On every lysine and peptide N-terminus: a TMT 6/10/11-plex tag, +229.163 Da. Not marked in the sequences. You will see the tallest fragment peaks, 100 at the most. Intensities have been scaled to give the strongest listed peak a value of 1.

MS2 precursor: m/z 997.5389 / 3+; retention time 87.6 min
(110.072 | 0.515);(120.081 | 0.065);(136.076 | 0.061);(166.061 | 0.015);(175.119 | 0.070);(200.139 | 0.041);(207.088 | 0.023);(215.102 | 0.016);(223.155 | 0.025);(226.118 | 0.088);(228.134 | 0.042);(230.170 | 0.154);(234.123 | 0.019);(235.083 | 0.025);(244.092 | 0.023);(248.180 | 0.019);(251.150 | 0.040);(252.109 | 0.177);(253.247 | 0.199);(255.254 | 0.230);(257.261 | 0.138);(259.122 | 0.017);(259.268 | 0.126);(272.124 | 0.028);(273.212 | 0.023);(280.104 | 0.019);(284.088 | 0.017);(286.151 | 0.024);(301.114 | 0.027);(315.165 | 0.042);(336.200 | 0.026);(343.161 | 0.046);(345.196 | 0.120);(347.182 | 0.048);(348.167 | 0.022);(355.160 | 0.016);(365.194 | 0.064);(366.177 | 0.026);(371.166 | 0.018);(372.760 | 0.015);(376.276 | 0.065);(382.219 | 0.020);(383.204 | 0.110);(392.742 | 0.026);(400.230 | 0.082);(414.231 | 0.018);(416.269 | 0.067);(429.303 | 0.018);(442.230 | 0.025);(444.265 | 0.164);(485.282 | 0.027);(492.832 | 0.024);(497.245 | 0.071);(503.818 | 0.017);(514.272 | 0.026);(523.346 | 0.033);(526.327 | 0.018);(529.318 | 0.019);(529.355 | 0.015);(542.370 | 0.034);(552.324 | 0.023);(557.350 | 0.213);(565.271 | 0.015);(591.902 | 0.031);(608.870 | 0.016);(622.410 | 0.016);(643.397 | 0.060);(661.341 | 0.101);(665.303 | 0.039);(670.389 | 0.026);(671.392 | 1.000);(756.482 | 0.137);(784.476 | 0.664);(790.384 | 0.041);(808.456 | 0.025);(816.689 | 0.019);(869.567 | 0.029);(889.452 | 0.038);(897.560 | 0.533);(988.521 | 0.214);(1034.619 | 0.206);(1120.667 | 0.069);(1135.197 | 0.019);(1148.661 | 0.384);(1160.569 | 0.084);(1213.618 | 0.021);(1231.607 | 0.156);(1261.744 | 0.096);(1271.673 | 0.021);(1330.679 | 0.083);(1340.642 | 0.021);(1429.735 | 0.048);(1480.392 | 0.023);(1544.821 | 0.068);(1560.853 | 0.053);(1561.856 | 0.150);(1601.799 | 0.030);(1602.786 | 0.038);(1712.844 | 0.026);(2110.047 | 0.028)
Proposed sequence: DVLNILHNLQGDVVAGDVVEFNPQR, firm
Mods: only the fixed ones
Calculated monoisotopic mass: 2989.5824 Da
Precursor error: +4.2 ppm
Cleavages seen: 21 of 24
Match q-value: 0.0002
Residues the ladder does not order: G11-D12, G16-D17, P23-Q24
Marked peaks:
* 671.392 = b4
* 784.476 = b5
* 897.560 = b6
* 110.072 = imm H
* 1148.661 = b8
* 988.521 = y8
* 557.350 = b3
* 1034.619 = b7
* 252.109 = internal HN
* 444.265 = b2
* 1231.607 = y11
* 230.170 = tag ion
* 1561.856 = b12
* 756.482 = a5
* 345.196 = b1
* 383.204 = y3-NH3
* 661.341 = y5
* 1261.744 = b9
* 226.118 = internal PQ
* 1160.569 = y10
* 1330.679 = y12
* 400.230 = y3
* 497.245 = y4-NH3
* 175.119 = y1
* 1120.667 = a8
* 1544.821 = b12-NH3
* 416.269 = a2
* 120.081 = imm F
* 365.194 = internal LHN
* 643.397 = a4
* 1429.735 = y13
* 343.161 = internal VAGD
* 228.134 = internal LN
* 790.384 = y6
* 200.139 = internal LN-CO
* 251.150 = internal LH
* 889.452 = y7
* 1601.799 = y15
* 869.567 = a6
* 272.124 = internal GDV
* 301.114 = internal QGD
* 514.272 = y4
* 223.155 = internal LH-CO
* 286.151 = y2-NH3
* 244.092 = internal AGD
* 382.219 = y3-H2O
* 215.102 = internal DV
* 529.355 = a3

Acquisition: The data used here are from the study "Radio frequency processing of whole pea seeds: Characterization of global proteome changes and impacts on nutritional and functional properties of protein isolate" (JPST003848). The sample was prepared from Lathyrus oleraceus subsp. oleraceus. Experimental condition: material: seed protein isolate. Proteolysis was carried out with trypsin. The mass spectrometer used for acquisition was Q Exactive.